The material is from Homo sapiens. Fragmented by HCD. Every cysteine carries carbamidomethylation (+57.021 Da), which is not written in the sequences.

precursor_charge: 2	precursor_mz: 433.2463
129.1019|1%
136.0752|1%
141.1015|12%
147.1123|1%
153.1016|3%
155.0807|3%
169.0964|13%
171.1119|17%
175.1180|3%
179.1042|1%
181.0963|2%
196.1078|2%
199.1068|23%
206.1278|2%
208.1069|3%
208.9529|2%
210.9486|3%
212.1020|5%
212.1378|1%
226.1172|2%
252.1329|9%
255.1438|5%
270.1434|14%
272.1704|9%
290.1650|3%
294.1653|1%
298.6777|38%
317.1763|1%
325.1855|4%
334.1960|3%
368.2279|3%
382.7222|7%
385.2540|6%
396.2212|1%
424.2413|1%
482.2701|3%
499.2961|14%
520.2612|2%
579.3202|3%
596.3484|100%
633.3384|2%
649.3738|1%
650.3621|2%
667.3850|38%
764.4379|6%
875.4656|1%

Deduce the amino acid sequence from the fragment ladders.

With m/z 433.2463 and charge 2+, the precursor has a neutral mass of 864.478 Da.

y series, C-terminal end first, starting from the mass of water plus a proton (19.018):
y1 175.1180: +156.1002 = R
y2 272.1704: +97.0524 = P
y3 385.2540: +113.0836 = L/I
y4 499.2961: +114.0421 = N
y5 596.3484: +97.0523 = P
y6 667.3850: +71.0366 = A
y7 764.4379: +97.0529 = P
End of the y ladder to MH+: 101.05 = T

b ladder, starting at 1.007 for a proton, read from the N-terminus:
b2 199.1068: +198.0995 = a gap, perhaps P + T
b3 270.1434: +71.0366 = A

Matched peptide: TPAPNLPR. Calculated mass: 864.482 Da. Caveat: nothing in these steps tells L from I.

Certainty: almost certain
What each peak is:
- 596.3484: y5
- 667.3850: y6
- 298.6777: y5^2
- 199.1068: b2
- 171.1119: a2
- 499.2961: y4
- 270.1434: b3
- 169.0964: int. PA
- 141.1015: int. PA-CO
- 252.1329: b3-H2O
- 272.1704: y2
- 382.7222: y7^2
- 385.2540: y3
- 764.4379: y7
- 212.1020: int. PN
- 255.1438: y2-NH3
- 325.1855: int. PNL
- 290.1650: y5-NH3^2
- 334.1960: y6^2
- 482.2701: y4-NH3
- 175.1180: y1
- 368.2279: y3-NH3
- 579.3202: y5-NH3
- 181.0963: b2-H2O
- 650.3621: y6-NH3
- 424.2413: p-H2O^2
- 396.2212: int. APNL